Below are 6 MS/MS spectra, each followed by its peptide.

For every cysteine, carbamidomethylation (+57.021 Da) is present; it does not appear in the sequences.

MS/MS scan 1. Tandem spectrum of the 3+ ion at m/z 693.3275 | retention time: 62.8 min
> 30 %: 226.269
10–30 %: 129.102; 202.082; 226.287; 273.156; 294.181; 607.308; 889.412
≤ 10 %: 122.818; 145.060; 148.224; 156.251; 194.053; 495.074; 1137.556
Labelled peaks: 294.181 [y(2)+], 607.308 [y(5)+], 889.412 [y(17)++], 145.060 [b(2)+], 202.082 [b(3)+], 129.102 [y(1)-H2O+]
Leading candidate: SGGVASTSGHTDLSDVPTDFK
Confidence: 0.90
Other contenders: none
Mass error: +0.3 ppm
Cleavages seen: 5 of 20
Species: Chlamydomonas reinhardtii
Measured neutral mass: 2076.961 Da

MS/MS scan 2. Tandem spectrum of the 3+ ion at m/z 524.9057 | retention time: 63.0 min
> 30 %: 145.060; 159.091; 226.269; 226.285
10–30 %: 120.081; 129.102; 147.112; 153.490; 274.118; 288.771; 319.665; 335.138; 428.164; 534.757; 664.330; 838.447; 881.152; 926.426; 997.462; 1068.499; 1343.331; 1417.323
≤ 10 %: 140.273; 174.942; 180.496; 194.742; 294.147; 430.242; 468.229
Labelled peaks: 147.112 [y(1)+], 664.330 [y(5)+], 926.426 [y(7)+], 997.462 [y(8)+], 1068.499 [y(9)+], 534.757 [y(9)++], 145.060 [b(2)+], 129.102 [y(1)-H2O+], 120.081 [imm. F], 159.091 [imm. W]
Leading candidate: SGSSWAAFDKMEEK
Confidence: 0.90
Other contenders: none
Mass error: +1.7 ppm
Cleavages seen: 6 of 13
Species: Chlamydomonas reinhardtii
Measured neutral mass: 1571.695 Da

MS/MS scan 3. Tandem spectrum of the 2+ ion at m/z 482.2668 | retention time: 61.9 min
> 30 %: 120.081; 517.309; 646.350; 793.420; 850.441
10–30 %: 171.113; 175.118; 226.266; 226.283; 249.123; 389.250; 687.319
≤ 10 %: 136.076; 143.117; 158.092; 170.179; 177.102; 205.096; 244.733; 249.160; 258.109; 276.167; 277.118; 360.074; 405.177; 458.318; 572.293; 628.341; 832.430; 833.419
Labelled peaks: 175.118 [y(1)+], 276.167 [y(2)+], 389.250 [y(3)+], 517.309 [y(4)+], 646.350 [y(5)+], 793.420 [y(6)+], 850.441 [y(7)+], 171.113 [b(2)+], 158.092 [y(1)-NH3+], 628.341 [y(5)-H2O+], 832.430 [y(7)-H2O+], 833.419 [y(7)-NH3+], 143.117 [a(2)+], 177.102 [internal-GF-CO], 205.096 [internal-GF], 249.123 [internal-FE-CO], 258.109 [internal-EQ], 277.118 [internal-FE], 405.177 [internal-FEQ], 120.081 [imm. F]
Leading candidate: LGFEQITR
Confidence: 0.99
Other contenders: none
Mass error: +0.5 ppm
Cleavages seen: 7 of 7
Species: Chlamydomonas reinhardtii
Measured neutral mass: 962.519 Da

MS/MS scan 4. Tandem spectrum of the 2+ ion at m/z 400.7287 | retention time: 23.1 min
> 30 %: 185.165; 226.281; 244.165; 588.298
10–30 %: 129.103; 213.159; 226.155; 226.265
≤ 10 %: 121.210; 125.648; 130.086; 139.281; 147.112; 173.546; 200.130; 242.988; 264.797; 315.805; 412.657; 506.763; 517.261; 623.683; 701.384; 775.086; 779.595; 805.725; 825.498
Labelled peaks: 147.112 [y(1)+], 244.165 [y(2)+], 517.261 [y(5)+], 588.298 [y(6)+], 701.384 [y(7)+], 213.159 [b(2)+], 129.103 [y(1)-H2O+], 130.086 [y(1)-NH3+], 226.155 [y(2)-H2O+], 185.165 [a(2)+]
Leading candidate: VIAASDPK
Confidence: 0.99
Other contenders: none
Mass error: -1.4 ppm
Cleavages seen: 5 of 7
Species: Chlamydomonas reinhardtii
Measured neutral mass: 799.443 Da

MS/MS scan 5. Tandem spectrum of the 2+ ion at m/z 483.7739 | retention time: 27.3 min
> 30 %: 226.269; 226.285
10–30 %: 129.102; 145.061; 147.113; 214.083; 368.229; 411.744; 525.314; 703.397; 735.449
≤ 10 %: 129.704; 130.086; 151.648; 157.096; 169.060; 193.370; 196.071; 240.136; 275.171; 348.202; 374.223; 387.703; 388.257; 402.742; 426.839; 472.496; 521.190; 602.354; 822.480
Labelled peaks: 147.113 [y(1)+], 275.171 [y(2)+], 388.257 [y(3)+], 525.314 [y(4)+], 735.449 [y(6)+], 368.229 [y(6)++], 822.480 [y(7)+], 411.744 [y(7)++], 145.061 [b(2)+], 129.102 [y(1)-H2O+], 130.086 [y(1)-NH3+], 402.742 [y(7)-H2O++], 214.083 [b(3)-H2O+], 348.202 [internal-PLH]
Leading candidate: GSSPLHLQK
Confidence: 0.99
Other contenders: none
Mass error: +3.9 ppm
Cleavages seen: 6 of 8
Species: Chlamydomonas reinhardtii
Measured neutral mass: 965.533 Da

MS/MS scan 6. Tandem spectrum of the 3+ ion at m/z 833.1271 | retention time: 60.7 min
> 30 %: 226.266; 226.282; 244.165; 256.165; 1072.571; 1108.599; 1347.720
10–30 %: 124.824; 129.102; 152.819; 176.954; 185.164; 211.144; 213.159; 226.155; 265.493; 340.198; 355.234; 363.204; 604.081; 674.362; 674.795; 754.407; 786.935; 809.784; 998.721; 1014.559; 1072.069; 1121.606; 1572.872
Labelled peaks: 244.165 [y(2)+], 754.407 [y(8)+], 1108.599 [y(11)+], 1347.720 [y(14)+], 674.362 [y(14)++], 1572.872 [y(16)+], 786.935 [y(16)++], 1014.559 [y(20)++], 1072.069 [y(21)++], 1121.606 [y(22)++], 256.165 [b(3)+], 355.234 [b(4)+], 129.102 [y(1)-H2O+], 226.155 [y(2)-H2O+], 185.164 [internal-IV-CO], 213.159 [internal-IV], 340.198 [internal-NPK], 1072.571 [y(21)++ isotope]
Leading candidate: AAIVDEVLNPKPAAPEKPAAAAEPK
Confidence: 0.90
Other contenders: none
Mass error: +0.3 ppm
Cleavages seen: 8 of 24
Species: Chlamydomonas reinhardtii
Measured neutral mass: 2496.359 Da

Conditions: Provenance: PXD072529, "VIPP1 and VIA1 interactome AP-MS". Species in the dataset: Synechocystis sp. PCC 6803 and Chlamydomonas reinhardtii. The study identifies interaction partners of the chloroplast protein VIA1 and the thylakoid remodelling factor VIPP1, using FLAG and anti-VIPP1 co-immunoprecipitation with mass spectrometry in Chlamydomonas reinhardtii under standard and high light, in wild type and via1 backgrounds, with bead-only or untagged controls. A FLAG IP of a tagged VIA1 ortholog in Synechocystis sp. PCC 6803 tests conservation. Recorded for this sample: extract: co-immunoprecipitation eluate, in-gel trypsin digest. The proteins underwent trypsin digestion. For these spectra the fragmentation method was HCD.